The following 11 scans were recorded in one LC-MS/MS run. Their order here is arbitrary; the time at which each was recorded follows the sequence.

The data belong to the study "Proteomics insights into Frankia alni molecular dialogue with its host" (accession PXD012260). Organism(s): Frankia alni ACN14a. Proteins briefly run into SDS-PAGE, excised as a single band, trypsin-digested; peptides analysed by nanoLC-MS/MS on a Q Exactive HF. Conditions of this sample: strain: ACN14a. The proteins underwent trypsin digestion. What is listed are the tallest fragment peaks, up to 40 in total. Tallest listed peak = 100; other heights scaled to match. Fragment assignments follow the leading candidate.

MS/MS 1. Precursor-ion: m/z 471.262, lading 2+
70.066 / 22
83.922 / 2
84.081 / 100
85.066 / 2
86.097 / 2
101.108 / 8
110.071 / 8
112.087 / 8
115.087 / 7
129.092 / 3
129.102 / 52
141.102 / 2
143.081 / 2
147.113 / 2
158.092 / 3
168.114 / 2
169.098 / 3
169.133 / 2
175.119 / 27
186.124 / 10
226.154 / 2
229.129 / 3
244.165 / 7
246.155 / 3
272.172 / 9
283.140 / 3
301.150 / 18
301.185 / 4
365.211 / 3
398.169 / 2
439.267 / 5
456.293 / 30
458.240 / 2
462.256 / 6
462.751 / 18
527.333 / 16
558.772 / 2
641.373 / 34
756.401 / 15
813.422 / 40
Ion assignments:
mz,ion
175.12,y1
246.16,y2
456.29,y4
527.33,y5
641.37,y6
756.40,y7
813.42,y8
186.12,b2
301.15,b3
158.09,y1-NH3
229.13,y2-NH3
439.27,y4-NH3
168.11,b2-H2O
169.10,b2-NH3
283.14,b3-H2O
398.17,b4-NH3
101.11,a1
462.26,p-H2O++
462.75,p-NH3++
70.07,imm(P)
84.08,imm(K-NH3)
86.10,imm(L/I)
112.09,imm(R-NH3)
ID: KGDNAPLAR
P(correct): 0.99
tR = 9.4 min

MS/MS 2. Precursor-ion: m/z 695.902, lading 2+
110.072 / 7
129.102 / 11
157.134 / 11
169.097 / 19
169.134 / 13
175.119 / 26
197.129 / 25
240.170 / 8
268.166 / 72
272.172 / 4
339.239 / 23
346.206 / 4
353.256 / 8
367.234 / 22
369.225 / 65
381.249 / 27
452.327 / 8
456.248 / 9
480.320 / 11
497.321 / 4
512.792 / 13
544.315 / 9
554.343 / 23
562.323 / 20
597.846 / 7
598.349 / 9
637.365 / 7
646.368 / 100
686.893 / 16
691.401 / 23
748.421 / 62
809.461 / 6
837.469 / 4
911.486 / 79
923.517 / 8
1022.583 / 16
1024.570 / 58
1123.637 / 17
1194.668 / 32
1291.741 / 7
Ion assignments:
mz,ion
175.12,y1
272.17,y2
369.23,y3
497.32,y4
554.34,y5
691.40,y6
346.21,y6++
748.42,y7
911.49,y8
456.25,y8++
1024.57,y9
512.79,y9++
1123.64,y10
562.32,y10++
1194.67,y11
597.85,y11++
1291.74,y12
646.37,y12++
197.13,b2
268.17,b3
367.23,b4
480.32,b5
837.47,b8
1022.58,b10
169.13,a2
240.17,a3
339.24,a4
452.33,a5
686.89,p-H2O++
169.10,int(PA)
381.25,int(PAVL)
544.32,int(PAVLY)
110.07,imm(H)
598.35,y11++ 13C
ID: VPAVLYGHGKPPR
P(correct): 0.99
tR = 20.8 min

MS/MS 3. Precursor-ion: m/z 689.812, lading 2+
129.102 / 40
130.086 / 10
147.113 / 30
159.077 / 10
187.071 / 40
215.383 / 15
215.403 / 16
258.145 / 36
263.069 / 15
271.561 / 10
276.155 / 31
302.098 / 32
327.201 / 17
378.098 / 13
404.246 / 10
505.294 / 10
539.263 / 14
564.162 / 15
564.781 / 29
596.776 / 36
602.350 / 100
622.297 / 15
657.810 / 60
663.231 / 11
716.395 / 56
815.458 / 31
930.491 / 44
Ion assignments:
mz,ion
147.11,y1
276.16,y2
404.25,y3
505.29,y4
602.35,y5
716.40,y6
815.46,y7
930.49,y8
539.26,y9++
596.78,y10++
187.07,b2
302.10,b3
564.16,b5
663.23,b6
129.10,y1-H2O
130.09,y1-NH3
258.15,y2-H2O
564.78,y10-CH4SO++
159.08,a2
657.81,p-CH4SO++
263.07,int(DM[+15.9949])
327.20,int(PTK)
378.10,int(DDM[+15.9949])
ID: ADDM[+15.9949]DVNPTKEK
P(correct): 0.99
tR = 10.7 min

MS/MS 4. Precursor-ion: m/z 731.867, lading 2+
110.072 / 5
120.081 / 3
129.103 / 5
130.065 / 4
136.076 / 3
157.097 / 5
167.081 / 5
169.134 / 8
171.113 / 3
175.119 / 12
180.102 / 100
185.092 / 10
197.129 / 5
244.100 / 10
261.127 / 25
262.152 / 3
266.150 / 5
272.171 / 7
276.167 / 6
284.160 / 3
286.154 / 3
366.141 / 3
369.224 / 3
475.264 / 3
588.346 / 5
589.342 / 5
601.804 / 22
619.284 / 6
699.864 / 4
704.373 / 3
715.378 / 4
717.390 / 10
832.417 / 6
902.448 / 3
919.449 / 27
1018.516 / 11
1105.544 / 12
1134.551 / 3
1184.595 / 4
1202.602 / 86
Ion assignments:
mz,ion
175.12,y1
262.15,y2
475.26,y4
588.35,y5
717.39,y6
832.42,y7
919.45,y8
1018.52,y9
1105.54,y10
1202.60,y11
601.80,y11++
261.13,b2
1184.60,y11-H2O
197.13,b2-CH4SO
699.86,p-CH4SO++
157.10,int(PS-CO)
167.08,int(PS-H2O)
185.09,int(PS)
266.15,int(PSV-H2O)
284.16,int(PSV)
ID: LM[+15.9949]PSVSDELNVSR
P(correct): 0.99
tR = 38.3 min

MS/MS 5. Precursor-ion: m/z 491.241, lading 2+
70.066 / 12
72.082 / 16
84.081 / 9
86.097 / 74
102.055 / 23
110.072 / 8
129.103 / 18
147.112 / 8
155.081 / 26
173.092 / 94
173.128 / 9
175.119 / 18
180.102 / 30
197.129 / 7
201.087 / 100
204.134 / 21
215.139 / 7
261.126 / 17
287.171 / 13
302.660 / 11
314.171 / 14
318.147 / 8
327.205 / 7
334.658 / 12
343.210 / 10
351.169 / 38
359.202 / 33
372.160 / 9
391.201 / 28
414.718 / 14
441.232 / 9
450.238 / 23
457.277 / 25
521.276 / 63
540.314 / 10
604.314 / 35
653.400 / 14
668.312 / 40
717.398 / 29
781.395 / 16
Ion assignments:
mz,ion
147.11,y1
204.13,y2
351.17,y3
450.24,y4
521.28,y5
668.31,y6
334.66,y6++
781.40,y7
391.20,y7++
201.09,b2
314.17,b3
129.10,y1-H2O
287.17,y3-CH4SO
457.28,y5-CH4SO
604.31,y6-CH4SO
302.66,y6-CH4SO++
717.40,y7-CH4SO
359.20,y7-CH4SO++
173.09,a2
261.13,int(LM[+15.9949])
318.15,int(M[+15.9949]AV)
72.08,imm(V)
84.08,imm(K-NH3)
86.10,imm(L/I)
102.06,imm(E)
ID: AELM[+15.9949]AVM[+15.9949]GK
P(correct): 0.99
tR = 18.8 min

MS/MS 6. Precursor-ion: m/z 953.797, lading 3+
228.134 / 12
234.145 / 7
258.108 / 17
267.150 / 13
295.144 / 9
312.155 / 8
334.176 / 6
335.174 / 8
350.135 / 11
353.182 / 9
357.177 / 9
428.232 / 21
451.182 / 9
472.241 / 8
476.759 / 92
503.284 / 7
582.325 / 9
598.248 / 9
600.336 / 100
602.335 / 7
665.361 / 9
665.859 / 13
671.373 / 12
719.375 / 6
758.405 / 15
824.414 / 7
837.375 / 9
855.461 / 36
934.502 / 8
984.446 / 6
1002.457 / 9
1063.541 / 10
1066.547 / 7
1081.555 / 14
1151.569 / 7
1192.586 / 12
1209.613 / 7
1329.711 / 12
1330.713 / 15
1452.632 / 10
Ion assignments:
mz,ion
234.15,y2
503.28,y5
600.34,y6
671.37,y7
758.41,y8
855.46,y9
428.23,y9++
476.76,y10++
1081.56,y11
1209.61,y12
295.14,b2
598.25,b5
1002.46,b9
1452.63,b13
582.33,y6-H2O
934.50,y10-H2O
1063.54,y11-H2O
1192.59,y12-NH3
837.38,b8-H2O
984.45,b9-H2O
267.15,a2
228.13,int(VQ)
258.11,int(QE)
350.14,int(SFD)
353.18,int(PPSA)
357.18,int(VQE)
451.18,int(FTDS)
ID: FFTDSSGLFTSFDVVQEPPSAPPTASK
P(correct): 0.99
tR = 58.8 min

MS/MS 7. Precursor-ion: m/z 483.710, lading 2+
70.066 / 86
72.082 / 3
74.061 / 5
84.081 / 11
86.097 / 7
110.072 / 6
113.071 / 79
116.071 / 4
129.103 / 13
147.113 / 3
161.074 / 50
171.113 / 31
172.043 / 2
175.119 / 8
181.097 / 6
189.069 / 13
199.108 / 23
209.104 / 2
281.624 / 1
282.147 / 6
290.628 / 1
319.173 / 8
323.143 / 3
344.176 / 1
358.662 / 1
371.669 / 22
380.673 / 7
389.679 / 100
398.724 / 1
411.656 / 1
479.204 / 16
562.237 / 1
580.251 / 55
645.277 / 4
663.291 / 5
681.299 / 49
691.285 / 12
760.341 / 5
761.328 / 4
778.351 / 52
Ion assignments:
mz,ion
175.12,y1
319.17,y3
479.20,y4
580.25,y5
290.63,y5++
681.30,y6
778.35,y7
389.68,y7++
189.07,b2
562.24,y5-H2O
281.62,y5-H2O++
663.29,y6-H2O
760.34,y7-H2O
761.33,y7-NH3
380.67,y7-H2O++
161.07,a2
171.11,int(PT-CO)
181.10,int(PT-H2O)
199.11,int(PT)
70.07,imm(P)
74.06,imm(T)
ID: GMPTTC[+57.0215]GSR
P(correct): 0.99
tR = 12.6 min

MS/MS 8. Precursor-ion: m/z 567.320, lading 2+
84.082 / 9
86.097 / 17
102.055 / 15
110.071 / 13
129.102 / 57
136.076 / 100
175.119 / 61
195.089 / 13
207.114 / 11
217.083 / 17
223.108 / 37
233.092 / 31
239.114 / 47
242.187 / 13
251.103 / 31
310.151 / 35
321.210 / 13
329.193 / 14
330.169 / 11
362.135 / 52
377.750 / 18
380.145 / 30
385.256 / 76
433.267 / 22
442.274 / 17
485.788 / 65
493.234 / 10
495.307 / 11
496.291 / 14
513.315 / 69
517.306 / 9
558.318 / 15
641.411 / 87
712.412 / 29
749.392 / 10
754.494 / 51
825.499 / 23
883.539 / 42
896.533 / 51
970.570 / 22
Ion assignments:
mz,ion
175.12,y1
385.26,y3
513.32,y4
641.41,y5
321.21,y5++
754.49,y6
377.75,y6++
883.54,y7
442.27,y7++
970.57,y8
485.79,y8++
251.10,b2
380.15,b3
493.23,b4
495.31,y4-H2O
496.29,y4-NH3
433.27,y7-H2O++
233.09,b2-H2O
362.14,b3-H2O
223.11,a2
558.32,p-H2O++
217.08,int(SE)
242.19,int(LK)
330.17,int(SEL)
84.08,imm(K-NH3)
86.10,imm(L/I)
102.06,imm(E)
136.08,imm(Y)
ID: YSELKQPLR
P(correct): 0.99
Likely co-fragmented peptide: THAIGQVVPGR, 2+, precursor 567.82. Ions: b2 239.11, b3 310.15, y3 329.19, y7 712.41, y8 825.50, y9 896.53
tR = 21.1 min

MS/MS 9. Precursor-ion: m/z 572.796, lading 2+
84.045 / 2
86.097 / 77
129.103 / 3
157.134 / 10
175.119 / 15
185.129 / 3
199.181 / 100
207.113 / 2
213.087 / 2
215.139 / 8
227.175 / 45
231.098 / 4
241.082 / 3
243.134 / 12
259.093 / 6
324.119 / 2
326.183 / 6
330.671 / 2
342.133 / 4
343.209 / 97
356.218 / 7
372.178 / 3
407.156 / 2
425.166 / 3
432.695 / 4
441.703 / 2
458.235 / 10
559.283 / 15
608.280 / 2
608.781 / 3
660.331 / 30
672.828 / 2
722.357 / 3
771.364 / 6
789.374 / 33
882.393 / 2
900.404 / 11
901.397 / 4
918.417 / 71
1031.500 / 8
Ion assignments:
mz,ion
175.12,y1
343.21,y3
458.24,y4
559.28,y5
660.33,y6
330.67,y6++
789.37,y7
918.42,y8
1031.50,y9
227.18,b2
356.22,b3
326.18,y3-NH3
771.36,y7-H2O
900.40,y8-H2O
901.40,y8-NH3
199.18,a2
213.09,int(DP)
215.14,int(LE-CO)
231.10,int(ET)
241.08,int(EE-H2O)
243.13,int(LE)
259.09,int(EE)
372.18,int(LEE)
84.05,imm(E-H2O)
86.10,imm(L/I)
ID: LLEETTDPAR
P(correct): 0.99
tR = 26.3 min

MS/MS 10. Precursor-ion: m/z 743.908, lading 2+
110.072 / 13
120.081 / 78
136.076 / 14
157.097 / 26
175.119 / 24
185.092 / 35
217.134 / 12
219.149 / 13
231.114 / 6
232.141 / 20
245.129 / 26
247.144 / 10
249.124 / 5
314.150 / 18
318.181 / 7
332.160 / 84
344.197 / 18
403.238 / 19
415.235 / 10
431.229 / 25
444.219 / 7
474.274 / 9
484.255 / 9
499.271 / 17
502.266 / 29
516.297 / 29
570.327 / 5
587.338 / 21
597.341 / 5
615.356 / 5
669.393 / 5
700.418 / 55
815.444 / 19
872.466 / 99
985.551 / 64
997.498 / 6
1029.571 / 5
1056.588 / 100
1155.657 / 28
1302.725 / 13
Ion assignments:
mz,ion
175.12,y1
516.30,y4
587.34,y5
700.42,y6
815.44,y7
872.47,y8
985.55,y9
1056.59,y10
1155.66,y11
1302.73,y12
185.09,b2
332.16,b3
431.23,b4
502.27,b5
615.36,b6
499.27,y4-NH3
314.15,b3-H2O
484.26,b5-H2O
597.34,b6-H2O
157.10,a2
403.24,a4
474.27,a5
217.13,int(PF-CO)
219.15,int(FV-CO)
245.13,int(PF)
247.14,int(FV)
318.18,int(FVA)
344.20,int(PFV)
415.24,int(PFVA)
120.08,imm(F)
ID: SPFVALGDLAPLMR
P(correct): 0.99
tR = 59.0 min

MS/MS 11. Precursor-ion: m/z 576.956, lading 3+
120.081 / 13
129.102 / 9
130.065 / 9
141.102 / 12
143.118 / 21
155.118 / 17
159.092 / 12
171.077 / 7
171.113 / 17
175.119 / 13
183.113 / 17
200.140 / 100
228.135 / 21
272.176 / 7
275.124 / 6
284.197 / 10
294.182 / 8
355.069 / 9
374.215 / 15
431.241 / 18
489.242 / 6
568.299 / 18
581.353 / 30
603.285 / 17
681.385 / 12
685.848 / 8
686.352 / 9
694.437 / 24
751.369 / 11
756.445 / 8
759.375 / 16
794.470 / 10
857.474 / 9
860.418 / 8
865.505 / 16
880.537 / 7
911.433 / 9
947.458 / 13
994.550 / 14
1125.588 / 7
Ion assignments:
mz,ion
294.18,y2
431.24,y3
568.30,y4
681.39,y5
794.47,y6
865.51,y7
994.55,y8
1125.59,y9
685.85,y12++
751.37,y13++
228.14,b2
129.10,y1-H2O
200.14,a2
275.12,int(HH)
120.08,imm(F)
686.35,y12++ 13C
ID: NIMGTSMEALIHHFK
P(correct): 0.99
tR = 51.8 min